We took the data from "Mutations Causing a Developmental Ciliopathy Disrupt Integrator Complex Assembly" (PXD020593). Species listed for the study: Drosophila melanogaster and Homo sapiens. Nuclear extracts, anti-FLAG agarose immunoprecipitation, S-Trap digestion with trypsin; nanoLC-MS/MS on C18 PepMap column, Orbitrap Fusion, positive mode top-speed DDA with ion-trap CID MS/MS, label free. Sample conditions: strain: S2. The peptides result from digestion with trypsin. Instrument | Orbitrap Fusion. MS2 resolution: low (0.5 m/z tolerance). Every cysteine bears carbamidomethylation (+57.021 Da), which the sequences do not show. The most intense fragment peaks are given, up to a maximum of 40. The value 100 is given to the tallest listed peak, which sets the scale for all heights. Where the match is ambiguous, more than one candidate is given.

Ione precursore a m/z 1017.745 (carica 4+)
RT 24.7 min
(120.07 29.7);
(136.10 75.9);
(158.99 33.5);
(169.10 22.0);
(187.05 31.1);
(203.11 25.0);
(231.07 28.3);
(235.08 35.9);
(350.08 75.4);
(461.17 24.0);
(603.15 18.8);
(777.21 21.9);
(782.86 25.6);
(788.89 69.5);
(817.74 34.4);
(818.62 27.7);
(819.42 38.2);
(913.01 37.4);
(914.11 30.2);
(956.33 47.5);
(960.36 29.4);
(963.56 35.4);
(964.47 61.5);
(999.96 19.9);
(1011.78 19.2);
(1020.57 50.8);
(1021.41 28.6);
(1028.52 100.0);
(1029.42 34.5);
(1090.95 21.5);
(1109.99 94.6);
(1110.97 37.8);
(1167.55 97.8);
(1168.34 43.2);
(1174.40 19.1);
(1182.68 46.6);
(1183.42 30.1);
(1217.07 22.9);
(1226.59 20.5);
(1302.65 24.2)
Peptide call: TEPVGEEGPMSLDFQSPNLNTSTPNPNKRPGSLDLNSK
Posterior probability: 90%
PTMs: none; Formula: C172H275N49O63S; Matched intensity: 36%; Backbone bonds with an ion: 9 of 37; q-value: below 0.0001; Source protein: Transcription factor Jra (Jra, P18289); Protein positions: 30-67; Observed mass: 4066.951 Da
Fragment ions:
(120.07 29.7) <immonium F>;
(136.10 75.9) <unassigned>;
(158.99 33.5) <unassigned>;
(169.10 22.0) <unassigned>;
(187.05 31.1) <unassigned>;
(203.11 25.0) <a2>;
(231.07 28.3) <b2>;
(235.08 35.9) <unassigned>;
(350.08 75.4) <unassigned>;
(461.17 24.0) <y4>;
(603.15 18.8) <unassigned>;
(777.21 21.9) <unassigned>;
(782.86 25.6) <y22-18^3>;
(788.89 69.5) <y22^3>;
(817.74 34.4) <y23^3>;
(818.62 27.7) <unassigned>;
(819.42 38.2) <unassigned>;
(913.01 37.4) <y17^2>;
(914.11 30.2) <unassigned>;
(956.33 47.5) <unassigned>;
(960.36 29.4) <unassigned>;
(963.56 35.4) <y18^2>;
(964.47 61.5) <unassigned>;
(999.96 19.9) <unassigned>;
(1011.78 19.2) <y19-18^2>;
(1020.57 50.8) <y19^2>;
(1021.41 28.6) <unassigned>;
(1028.52 100.0) <unassigned>;
(1029.42 34.5) <unassigned>;
(1090.95 21.5) <y30^3>;
(1109.99 94.6) <y31^3>;
(1110.97 37.8) <unassigned>;
(1167.55 97.8) <unassigned>;
(1168.34 43.2) <unassigned>;
(1174.40 19.1) <unassigned>;
(1182.68 46.6) <y22^2>;
(1183.42 30.1) <unassigned>;
(1217.07 22.9) <unassigned>;
(1226.59 20.5) <y23^2>;
(1302.65 24.2) <unassigned>